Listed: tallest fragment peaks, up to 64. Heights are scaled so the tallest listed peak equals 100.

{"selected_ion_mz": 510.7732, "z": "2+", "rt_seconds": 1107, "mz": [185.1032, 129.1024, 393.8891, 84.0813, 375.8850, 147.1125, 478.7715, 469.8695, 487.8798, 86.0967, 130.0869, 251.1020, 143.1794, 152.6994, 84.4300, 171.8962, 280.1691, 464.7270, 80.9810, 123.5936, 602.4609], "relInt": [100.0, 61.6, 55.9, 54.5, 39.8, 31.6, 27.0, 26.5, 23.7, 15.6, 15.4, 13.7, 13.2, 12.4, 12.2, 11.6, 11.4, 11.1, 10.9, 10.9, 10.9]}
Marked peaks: immonium K-NH3 = 84.0813 | immonium L/I = 86.0967 | y1-H2O = 129.1024 | y1-NH3 = 130.0869 | y1 = 147.1125 | precursor-CH4SO(2+) = 478.7715
Best match: KIEQDIM(ox)K (0.60)
Precursor neutral mass: 1019.532 Da

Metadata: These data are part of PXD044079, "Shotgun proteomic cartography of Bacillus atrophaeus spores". The sample under study is from Bacillus atrophaeus ATCC 9372. Conditions of this sample: strain: ATCC 9372; material: spores; extract: SDS-PAGE single band, trypsin digest. The protein sample was treated with trypsin for digestion. MS used: Q Exactive HF.